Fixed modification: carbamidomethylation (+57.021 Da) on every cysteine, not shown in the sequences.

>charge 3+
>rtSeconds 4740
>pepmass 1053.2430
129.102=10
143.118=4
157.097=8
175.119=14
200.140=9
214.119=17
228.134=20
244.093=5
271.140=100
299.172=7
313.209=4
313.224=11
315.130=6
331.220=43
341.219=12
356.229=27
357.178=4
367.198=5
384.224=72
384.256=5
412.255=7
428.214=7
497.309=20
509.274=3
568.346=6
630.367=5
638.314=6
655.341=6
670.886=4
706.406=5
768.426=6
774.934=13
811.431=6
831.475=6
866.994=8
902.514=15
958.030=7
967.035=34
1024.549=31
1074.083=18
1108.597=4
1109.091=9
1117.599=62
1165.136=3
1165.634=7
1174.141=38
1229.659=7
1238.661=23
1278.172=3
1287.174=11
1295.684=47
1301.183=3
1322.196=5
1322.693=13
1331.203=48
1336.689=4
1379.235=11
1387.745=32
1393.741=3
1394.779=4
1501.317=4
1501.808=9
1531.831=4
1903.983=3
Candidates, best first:
1. [Carbamyl]-IGGILANELSVDEAALHAAVIAINEAIDRR (very high)
Theoretical neutral mass: 3156.6891 Da
Mass error: +5.7 ppm
Intensity explained: 94%
Cleavages seen: 21 of 29
Taxon: Homo sapiens
Precursor neutral mass: 3156.707 Da
Order not shown by the fragments: A19-E25, A26-D28
Ions assigned: b(3) = 271.140, b(4) = 384.224, y(21) 2+ = 1117.599, y(25) 2+ = 1331.203, y(24) 2+ = 1295.684, y(2) = 331.220, y(22) 2+ = 1174.141, y(18) 2+ = 967.035, y(26) 2+ = 1387.745, y(19) 2+ = 1024.549, a(4) = 356.229, y(23) 2+ = 1238.661, internal-IN = 228.134, b(5) = 497.309, y(20) 2+ = 1074.083, b(2) = 214.119, y(17) 2+ = 902.514, y(1) = 175.119, y(25)-NH3 2+ = 1322.693, y(14) 2+ = 774.934, internal-GGIL = 341.219, y(26)-NH3 2+ = 1379.235, y(24)-NH3 2+ = 1287.174, a(1) = 129.102, y(29) 2+ 13C = 1501.808, internal-IN-CO = 200.140, y(21)-NH3 2+ = 1109.091, b(1) = 157.097, y(16) 2+ = 866.994, internal-LANE = 428.214, internal-LAN = 299.172, y(22)-NH3 2+ = 1165.634, y(23)-H2O 2+ = 1229.659, y(18)-H2O 2+ = 958.030, internal-ILAN = 412.255, y(15) 2+ = 831.475, b(6) = 568.346, internal-ANE = 315.130, b(8) = 811.431, y(25)-H2O 2+ = 1322.196, y(5) = 630.367, internal-NE = 244.093, y(13) 2+ = 706.406, y(21)-H2O 2+ = 1108.597, y(29) 2+ = 1501.317, y(2)-H2O = 313.209, y(12) 2+ = 670.886, internal-NEL = 357.178, y(14)-NH3 = 1531.831, y(13)-NH3 = 1394.779, y(22)-H2O 2+ = 1165.136

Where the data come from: The sample was sourced from Homo sapiens. Sample conditions: clinical group: histologically normal; time: adult; material: natural killer cells; extract: basic reversed-phase peptide fractionation; method: basic reversed-phase fractionation, LTQ Orbitrap Elite; fraction: 12. Proteins were proteolysed with trypsin. Note that fragmentation was by HCD.